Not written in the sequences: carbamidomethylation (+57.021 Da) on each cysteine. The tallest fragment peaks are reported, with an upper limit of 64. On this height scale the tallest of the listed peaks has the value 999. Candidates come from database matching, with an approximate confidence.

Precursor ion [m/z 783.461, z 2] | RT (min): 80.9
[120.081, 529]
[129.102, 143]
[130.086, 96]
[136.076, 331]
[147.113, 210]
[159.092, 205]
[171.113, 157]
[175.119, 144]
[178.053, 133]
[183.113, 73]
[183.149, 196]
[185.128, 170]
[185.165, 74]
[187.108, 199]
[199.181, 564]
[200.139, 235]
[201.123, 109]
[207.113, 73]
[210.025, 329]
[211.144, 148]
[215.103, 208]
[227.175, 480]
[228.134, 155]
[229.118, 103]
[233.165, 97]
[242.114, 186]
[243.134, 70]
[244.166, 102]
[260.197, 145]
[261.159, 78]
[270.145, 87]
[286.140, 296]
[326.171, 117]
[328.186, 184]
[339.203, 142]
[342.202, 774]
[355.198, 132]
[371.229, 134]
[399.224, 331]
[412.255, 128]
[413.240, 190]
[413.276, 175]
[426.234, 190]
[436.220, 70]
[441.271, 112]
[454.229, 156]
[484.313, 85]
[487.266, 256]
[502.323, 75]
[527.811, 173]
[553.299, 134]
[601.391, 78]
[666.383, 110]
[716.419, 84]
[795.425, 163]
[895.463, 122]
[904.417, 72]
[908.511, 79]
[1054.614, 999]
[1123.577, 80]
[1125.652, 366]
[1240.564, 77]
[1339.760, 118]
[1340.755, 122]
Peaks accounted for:
m/z 147.113: y1
m/z 260.197: y2
m/z 502.323: y4
m/z 601.391: y5
m/z 716.419: y6
m/z 1054.614: y9
m/z 527.811: y9(2+)
m/z 1125.652: y10
m/z 227.175: b2
m/z 342.202: b3
m/z 441.271: b4
m/z 129.102: y1-18
m/z 130.086: y1-17
m/z 371.229: y3-18
m/z 484.313: y4-18
m/z 199.181: a2
m/z 413.276: a4
m/z 286.140: int. DVA
m/z 328.186: int. LDV
m/z 339.203: int. PLQ
m/z 399.224: int. LDVA
m/z 454.229: int. PLQD
m/z 553.299: int. PLQDV
m/z 666.383: int. PLQDVI
Leading candidate: LLDVAPLQDVIEIK (99%)
Theoretical neutral mass: 1564.9076 Da
Intensity explained: 50%
Bond coverage: 9 of 13
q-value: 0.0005
Protein's organism: Porites lobata
Measured neutral mass: 1564.907 Da
Cleavage: one end was not made by the enzyme
Order not fixed by the main ion series: P6-Q8, I11-E12

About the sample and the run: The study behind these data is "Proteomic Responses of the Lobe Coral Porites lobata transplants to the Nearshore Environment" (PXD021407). The sample derives from Porites lobata. The proteins were cleaved with trypsin. Note that the data were acquired on Q Exactive with HCD fragmentation.